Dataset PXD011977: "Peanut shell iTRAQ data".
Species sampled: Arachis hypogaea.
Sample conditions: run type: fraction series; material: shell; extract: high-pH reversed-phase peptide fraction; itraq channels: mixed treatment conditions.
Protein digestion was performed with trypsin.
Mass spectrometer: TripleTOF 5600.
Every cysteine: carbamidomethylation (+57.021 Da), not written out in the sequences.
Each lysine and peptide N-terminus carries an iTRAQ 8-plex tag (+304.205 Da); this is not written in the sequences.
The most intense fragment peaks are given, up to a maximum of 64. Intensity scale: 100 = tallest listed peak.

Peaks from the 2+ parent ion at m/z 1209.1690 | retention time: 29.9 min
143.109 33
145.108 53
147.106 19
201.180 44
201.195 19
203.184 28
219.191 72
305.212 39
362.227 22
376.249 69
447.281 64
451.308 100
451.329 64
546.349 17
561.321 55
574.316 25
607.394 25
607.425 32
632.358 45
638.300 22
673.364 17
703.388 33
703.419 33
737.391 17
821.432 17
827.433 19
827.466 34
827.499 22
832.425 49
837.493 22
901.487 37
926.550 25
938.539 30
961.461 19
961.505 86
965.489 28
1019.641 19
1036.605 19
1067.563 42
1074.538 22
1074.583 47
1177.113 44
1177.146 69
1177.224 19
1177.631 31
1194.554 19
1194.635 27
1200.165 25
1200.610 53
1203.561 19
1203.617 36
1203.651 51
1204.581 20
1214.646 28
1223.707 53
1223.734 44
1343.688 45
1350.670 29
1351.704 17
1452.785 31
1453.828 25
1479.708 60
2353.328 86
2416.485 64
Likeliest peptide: GM[Oxidation]EVIDTGAPLSVPVGGATLGR
How sure: 90%
Molecular formula: C97[13C]7H177N28[15N]O34S; Monoisotopic mass: 2416.2939 Da; Mass error: +12.2 ppm; Bond coverage: 7 of 21; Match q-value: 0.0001; Neutral mass: 2416.323 Da
Ions assigned:
143.109 33 none
145.108 53 none
147.106 19 none
201.180 44 none
201.195 19 none
203.184 28 none
219.191 72 none
305.212 39 whole tag
362.227 22 b(1)
376.249 69 none
447.281 64 none
451.308 100 none
451.329 64 none
546.349 17 none
561.321 55 none
574.316 25 b(3)-CH4SO
607.394 25 none
607.425 32 none
632.358 45 none
638.300 22 b(3)
673.364 17 none
703.388 33 none
703.419 33 none
737.391 17 b(4)
821.432 17 none
827.433 19 none
827.466 34 y(9)
827.499 22 none
832.425 49 none
837.493 22 none
901.487 37 b(6)-CH4SO
926.550 25 y(10)
938.539 30 none
961.461 19 none
961.505 86 none
965.489 28 b(6)
1019.641 19 none
1036.605 19 none
1067.563 42 none
1074.538 22 none
1074.583 47 none
1177.113 44 none
1177.146 69 parent-CH4SO++
1177.224 19 none
1177.631 31 none
1194.554 19 none
1194.635 27 none
1200.165 25 parent-H2O++
1200.610 53 none
1203.561 19 none
1203.617 36 none
1203.651 51 none
1204.581 20 none
1214.646 28 none
1223.707 53 y(13)
1223.734 44 none
1343.688 45 none
1350.670 29 none
1351.704 17 none
1452.785 31 none
1453.828 25 none
1479.708 60 none
2353.328 86 none
2416.485 64 none